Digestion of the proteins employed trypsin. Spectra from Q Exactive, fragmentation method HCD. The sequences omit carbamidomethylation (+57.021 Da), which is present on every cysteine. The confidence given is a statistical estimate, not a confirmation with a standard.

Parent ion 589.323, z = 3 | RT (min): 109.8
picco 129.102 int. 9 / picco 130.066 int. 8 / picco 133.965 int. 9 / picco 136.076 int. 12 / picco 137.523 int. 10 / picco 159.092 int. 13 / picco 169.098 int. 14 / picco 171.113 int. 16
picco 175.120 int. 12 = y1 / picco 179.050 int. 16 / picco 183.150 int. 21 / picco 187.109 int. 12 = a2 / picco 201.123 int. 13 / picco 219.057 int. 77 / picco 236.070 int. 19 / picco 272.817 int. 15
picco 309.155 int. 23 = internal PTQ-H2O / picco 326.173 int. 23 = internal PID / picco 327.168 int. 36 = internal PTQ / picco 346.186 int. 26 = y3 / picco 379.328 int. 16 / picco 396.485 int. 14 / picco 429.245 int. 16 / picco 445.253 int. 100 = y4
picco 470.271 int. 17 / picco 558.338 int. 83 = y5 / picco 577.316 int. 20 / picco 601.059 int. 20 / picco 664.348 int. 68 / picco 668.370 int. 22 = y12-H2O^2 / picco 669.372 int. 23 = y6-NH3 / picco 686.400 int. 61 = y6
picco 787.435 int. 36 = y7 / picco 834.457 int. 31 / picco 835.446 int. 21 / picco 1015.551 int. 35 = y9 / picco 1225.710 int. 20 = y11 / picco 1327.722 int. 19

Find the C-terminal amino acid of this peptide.
The residue is arginine (R).

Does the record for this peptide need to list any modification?
No, none to report.

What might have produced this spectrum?
VDPTQPIDLTQLVNGR (almost certain)

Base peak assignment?
mz=445.253; ion=y4; description=the last 4 residues (VNGR), charge 1+

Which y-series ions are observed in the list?
y1, y3, y4, y5, y6, y7, y9 and y11.

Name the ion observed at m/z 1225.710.
It is y11 at m/z 1225.710: the last 11 residues (PIDLTQLVNGR), charge 1+.